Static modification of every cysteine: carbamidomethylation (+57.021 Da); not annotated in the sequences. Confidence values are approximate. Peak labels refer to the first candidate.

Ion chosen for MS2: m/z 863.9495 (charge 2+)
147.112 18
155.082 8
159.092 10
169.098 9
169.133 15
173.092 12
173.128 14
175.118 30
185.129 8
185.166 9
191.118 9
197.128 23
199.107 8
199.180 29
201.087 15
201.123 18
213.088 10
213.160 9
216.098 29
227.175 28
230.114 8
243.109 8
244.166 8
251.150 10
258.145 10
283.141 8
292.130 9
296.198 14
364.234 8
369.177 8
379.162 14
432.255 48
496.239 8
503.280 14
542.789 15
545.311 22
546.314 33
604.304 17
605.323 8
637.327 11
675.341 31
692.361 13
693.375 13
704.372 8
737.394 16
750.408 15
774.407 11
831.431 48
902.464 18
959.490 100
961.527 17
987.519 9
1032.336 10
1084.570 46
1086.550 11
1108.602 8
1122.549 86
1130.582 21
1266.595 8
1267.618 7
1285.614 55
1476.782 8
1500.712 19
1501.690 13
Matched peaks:
173.13  int. LS-CO
175.12  y(1)
199.18  a(2)
201.12  int. LS
216.10  int. SQ
227.18  b(2)
258.15  int. SGL
292.13  int. QY
296.20  b(3)-H2O
379.16  int. SQY
432.26  y(4)
604.30  y(6)
605.32  b(5)
675.34  y(7)
774.41  y(8)
831.43  y(9)
902.46  y(10)
959.49  y(11)
1122.55  y(12)
1285.61  y(13)
1500.71  y(15)
Proposed peptide: LLSQYYGAGVAGDSGLR
Confidence in the match: 90%
Chemical formula: C76H119N21O25
Calculated monoisotopic mass: 1725.8686 Da
Mass error: +9.2 ppm
Cleavages seen: 11 of 16
Organism: Zalophus californianus
Observed mass: 1725.884 Da

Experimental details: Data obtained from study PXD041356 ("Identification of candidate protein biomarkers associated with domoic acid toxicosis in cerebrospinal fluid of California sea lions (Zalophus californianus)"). The sample was prepared from Zalophus californianus. Sample conditions: material: cerebrospinal fluid; setting: stranded animals in rehabilitation, collected post-mortem. Protein cleavage by trypsin. Instrument for these spectra: Orbitrap Fusion Lumos.